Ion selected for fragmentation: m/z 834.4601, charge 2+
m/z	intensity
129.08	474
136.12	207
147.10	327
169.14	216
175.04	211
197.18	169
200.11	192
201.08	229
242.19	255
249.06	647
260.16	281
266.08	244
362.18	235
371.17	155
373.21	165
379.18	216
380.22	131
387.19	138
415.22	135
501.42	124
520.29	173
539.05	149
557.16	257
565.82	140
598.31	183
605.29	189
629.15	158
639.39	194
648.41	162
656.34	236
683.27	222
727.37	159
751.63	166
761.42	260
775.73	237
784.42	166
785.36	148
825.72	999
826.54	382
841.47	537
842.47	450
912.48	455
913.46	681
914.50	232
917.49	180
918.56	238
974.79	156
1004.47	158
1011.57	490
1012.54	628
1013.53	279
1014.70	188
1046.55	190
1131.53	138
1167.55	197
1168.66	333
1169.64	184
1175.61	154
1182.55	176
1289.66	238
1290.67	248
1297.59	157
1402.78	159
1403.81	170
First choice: QHLNEEGVIQFLLK (very strong)
Elemental formula: C76H122N20O22
Calculated mass: 1666.9043 Da
Share of listed intensity explained: 36%
Bond coverage: 11 of 13
Neutral mass: 1666.906 Da
Order not shown by the fragments: Q1-H2, G7-V8
Peak identities:
| m/z | ion |
|---|---|
| 147.10 | y1 |
| 260.16 | y2 |
| 373.21 | y3 |
| 520.29 | y4 |
| 648.41 | y5 |
| 761.42 | y6 |
| 917.49 | y8 |
| 1046.55 | y9 |
| 1175.61 | y10 |
| 1289.66 | y11 |
| 1402.78 | y12 |
| 266.08 | b2 |
| 379.18 | b3 |
| 129.08 | y1-H2O |
| 242.19 | y2-H2O |
| 249.06 | b2-NH3 |
| 362.18 | b3-NH3 |
| 605.29 | b5-NH3 |
| 1131.53 | b10-NH3 |
| 825.72 | parent-H2O++ |
| 1403.81 | y12 isotope |

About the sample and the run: Protease used: trypsin. Data were collected with HCD fragmentation on Orbitrap Fusion. Expect fragment mass errors of up to 0.5 m/z.